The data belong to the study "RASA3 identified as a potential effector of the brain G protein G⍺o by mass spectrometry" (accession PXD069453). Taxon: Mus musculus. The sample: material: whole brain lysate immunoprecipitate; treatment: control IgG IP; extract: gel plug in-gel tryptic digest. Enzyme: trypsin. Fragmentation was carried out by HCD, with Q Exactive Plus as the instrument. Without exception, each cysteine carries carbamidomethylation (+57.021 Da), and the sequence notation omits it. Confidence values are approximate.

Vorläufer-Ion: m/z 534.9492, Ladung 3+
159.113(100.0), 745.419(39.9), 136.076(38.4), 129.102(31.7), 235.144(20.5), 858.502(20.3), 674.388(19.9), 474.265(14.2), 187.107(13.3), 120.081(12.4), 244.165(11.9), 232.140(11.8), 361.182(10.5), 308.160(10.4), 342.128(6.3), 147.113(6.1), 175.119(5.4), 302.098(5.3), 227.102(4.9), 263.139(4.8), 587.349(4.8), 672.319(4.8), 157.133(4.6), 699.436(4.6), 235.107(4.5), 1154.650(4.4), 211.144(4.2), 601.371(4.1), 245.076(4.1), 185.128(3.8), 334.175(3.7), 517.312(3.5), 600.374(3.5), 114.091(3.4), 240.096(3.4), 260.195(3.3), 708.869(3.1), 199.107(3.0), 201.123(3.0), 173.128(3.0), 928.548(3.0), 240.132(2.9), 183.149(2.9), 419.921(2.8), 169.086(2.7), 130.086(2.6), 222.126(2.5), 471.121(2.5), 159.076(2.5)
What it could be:
1. SVGEDEKLASLLEGR, probability 99%
PTMs: none
Molecular formula: C67H115N19O26
Calculated mass: 1601.8261 Da
Mass error: -0.2 ppm
Share of listed intensity explained: 55%
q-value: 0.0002
Observed mass: 1601.826 Da
Residues whose order the peaks leave open: S1-V2, G3-K7
Peaks accounted for: LA-CO internal 157.133; AS internal 159.076; a2 159.113; SL-CO internal 173.128; y1 175.119; LA internal 185.128; b2 187.107; SL internal 201.123; y2 232.140; ED internal 245.076; GED internal 302.098; y3 361.182; y4 474.265; y5 587.349; y6 674.388; y13 2+ 708.869; y7 745.419; y8 858.502